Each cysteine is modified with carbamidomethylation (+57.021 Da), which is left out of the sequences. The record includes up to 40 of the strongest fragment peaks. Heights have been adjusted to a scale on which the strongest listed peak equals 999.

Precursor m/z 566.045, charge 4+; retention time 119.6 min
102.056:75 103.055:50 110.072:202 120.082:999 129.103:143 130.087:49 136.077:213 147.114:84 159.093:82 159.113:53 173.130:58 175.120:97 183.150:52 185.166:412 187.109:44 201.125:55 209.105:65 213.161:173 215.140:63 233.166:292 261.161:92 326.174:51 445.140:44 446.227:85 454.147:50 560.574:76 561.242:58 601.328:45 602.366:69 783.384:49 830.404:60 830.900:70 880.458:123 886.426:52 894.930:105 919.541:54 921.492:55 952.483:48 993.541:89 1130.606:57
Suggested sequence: no peptide assigned
Observed mass: 2260.151 Da

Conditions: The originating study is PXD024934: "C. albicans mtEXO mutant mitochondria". Sample origin: Candida albicans. The sample: material: isolated mitochondria; extract: FASP trypsin digest. Digestion enzyme: trypsin. For these measurements the instrument was LTQ Orbitrap Elite and fragmentation was done by HCD.